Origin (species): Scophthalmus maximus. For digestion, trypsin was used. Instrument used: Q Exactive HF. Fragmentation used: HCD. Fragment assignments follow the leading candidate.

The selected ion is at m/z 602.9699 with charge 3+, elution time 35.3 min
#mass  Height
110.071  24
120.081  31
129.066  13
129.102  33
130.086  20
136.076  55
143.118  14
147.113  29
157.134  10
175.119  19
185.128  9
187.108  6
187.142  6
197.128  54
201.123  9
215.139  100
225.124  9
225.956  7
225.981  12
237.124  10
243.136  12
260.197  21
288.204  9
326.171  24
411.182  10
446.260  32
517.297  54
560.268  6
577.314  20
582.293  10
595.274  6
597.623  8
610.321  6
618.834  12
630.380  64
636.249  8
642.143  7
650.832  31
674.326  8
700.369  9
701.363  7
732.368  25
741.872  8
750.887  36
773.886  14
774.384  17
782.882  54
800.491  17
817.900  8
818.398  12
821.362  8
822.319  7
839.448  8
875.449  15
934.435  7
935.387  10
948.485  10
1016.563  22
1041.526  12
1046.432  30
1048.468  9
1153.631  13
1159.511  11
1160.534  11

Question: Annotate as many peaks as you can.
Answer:
110.071,immonium H
129.066,int(AG)
129.102,y1-18
130.086,y1-17
136.076,immonium Y
147.113,y1
157.134,int(LA-28)
185.128,int(LA)
215.139,a2
225.124,b2-18
243.136,b2
260.197,y2
326.171,b3-18
446.260,y4
517.297,y5
577.314,y11^2
618.834,y12-64^2
630.380,y6
650.832,y12^2
700.369,y13-64^2
732.368,y13^2
750.887,y14-64^2
773.886,y14-18^2
774.384,y14-17^2
782.882,y14^2
800.491,y8
1016.563,y10
1046.432,b9-18
1153.631,y11
1159.511,b10-18

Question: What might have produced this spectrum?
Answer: EITYM(ox)HSEGILAGELK, probability 99%

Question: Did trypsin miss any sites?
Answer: No missed sites.